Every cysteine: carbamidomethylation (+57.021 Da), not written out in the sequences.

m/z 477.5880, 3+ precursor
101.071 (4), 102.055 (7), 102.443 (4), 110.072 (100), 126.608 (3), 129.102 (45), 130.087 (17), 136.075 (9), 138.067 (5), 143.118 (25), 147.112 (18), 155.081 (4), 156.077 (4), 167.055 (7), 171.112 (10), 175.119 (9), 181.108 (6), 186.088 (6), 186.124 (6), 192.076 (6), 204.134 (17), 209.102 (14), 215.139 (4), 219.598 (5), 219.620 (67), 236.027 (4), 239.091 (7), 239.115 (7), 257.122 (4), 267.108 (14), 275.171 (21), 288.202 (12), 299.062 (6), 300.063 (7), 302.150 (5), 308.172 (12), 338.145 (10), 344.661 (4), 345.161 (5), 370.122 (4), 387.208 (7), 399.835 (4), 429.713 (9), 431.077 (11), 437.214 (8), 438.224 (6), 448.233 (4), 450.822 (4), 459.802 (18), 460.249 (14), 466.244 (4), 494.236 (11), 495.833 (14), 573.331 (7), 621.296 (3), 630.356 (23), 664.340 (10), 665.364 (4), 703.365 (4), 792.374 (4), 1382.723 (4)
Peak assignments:
101.071,Q immonium
102.055,E immonium
110.072,H immonium
129.102,y1-H2O
130.087,y1-NH3
143.118,a2
147.112,y1
171.112,b2
181.108,internal-AH-CO
186.088,internal-GQ
186.124,y2-H2O
204.134,y2
209.102,internal-AH
239.115,internal-HE-CO
257.122,internal-GQA
267.108,internal-HE
275.171,y3
308.172,b3
338.145,internal-AHE
429.713,b8²⁺
437.214,b4
460.249,y5
494.236,internal-HEIN
573.331,y6
630.356,y7
664.340,b6
Top hit: VAHEINHGIGQAGK, secure, 99%
Elemental formula: C61H99N21O19
Calculated monoisotopic mass: 1429.7426 Da
Error: -0.3 ppm
Explained intensity: 61%
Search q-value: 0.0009
Measured neutral mass: 1429.742 Da

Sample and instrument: Proteolysis was carried out with trypsin. Acquisition details: instrument Q Exactive HF, fragmentation HCD.